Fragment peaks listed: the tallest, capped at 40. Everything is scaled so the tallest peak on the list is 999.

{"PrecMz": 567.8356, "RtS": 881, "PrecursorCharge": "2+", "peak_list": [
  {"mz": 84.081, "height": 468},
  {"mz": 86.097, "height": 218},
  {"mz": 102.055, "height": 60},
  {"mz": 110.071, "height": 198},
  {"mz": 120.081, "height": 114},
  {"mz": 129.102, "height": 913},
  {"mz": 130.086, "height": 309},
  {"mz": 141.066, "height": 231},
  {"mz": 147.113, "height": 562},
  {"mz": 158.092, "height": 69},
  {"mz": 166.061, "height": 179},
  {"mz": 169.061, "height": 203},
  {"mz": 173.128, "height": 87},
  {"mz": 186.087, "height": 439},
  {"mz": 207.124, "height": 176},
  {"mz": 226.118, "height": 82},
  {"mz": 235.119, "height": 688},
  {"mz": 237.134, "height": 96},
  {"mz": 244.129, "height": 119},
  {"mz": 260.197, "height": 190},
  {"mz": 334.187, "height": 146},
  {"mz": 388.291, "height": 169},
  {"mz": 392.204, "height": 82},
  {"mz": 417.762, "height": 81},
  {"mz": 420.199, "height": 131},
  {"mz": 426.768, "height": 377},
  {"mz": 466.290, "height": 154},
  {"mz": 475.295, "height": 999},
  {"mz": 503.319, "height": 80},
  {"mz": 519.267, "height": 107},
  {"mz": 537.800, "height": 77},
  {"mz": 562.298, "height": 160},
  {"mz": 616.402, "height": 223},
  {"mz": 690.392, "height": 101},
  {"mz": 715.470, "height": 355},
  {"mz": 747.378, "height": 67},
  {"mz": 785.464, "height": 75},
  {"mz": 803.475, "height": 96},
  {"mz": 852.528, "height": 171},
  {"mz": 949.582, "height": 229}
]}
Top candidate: ANPHVLDKLK 99%
Mods: none | Calculated mass: 1133.6557 Da | Bonds covered: 8 of 9 | Source protein: Ribosome-recycling factor (frr, C7GFX6) | Residues: 31-40 | Taxon: Roseburia intestinalis | Neutral mass: 1133.657 Da | Order not fixed by the main ion series: A1-N2
Identified fragments:
  147.113 y1
  260.197 y2
  388.291 y3
  503.319 y4
  616.402 y5
  715.470 y6
  852.528 y7
  426.768 y7^2
  949.582 y8
  475.295 y8^2
  186.087 b2
  420.199 b4
  519.267 b5
  747.378 b7
  129.102 y1-H2O
  130.086 y1-NH3
  417.762 y7-H2O^2
  466.290 y8-H2O^2
  169.061 b2-NH3
  158.092 a2
  392.204 a4
  207.124 internal-PH-CO
  235.119 internal-PH
  237.134 internal-HV
  244.129 internal-DK
  334.187 internal-PHV
  562.298 internal-PHVLD
  690.392 internal-PHVLDK
  84.081 imm K-NH3
  86.097 imm L/I
  110.071 imm H

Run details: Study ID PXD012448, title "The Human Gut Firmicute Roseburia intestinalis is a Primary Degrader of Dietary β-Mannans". Organism: Roseburia intestinalis L1-82. Sample conditions: strain: L1-82; genome: PRJNA30005; medium: YCFA with 0.5% glucose; time: mid-exponential phase. The proteins underwent trypsin digestion. Data were collected with HCD fragmentation on Q Exactive.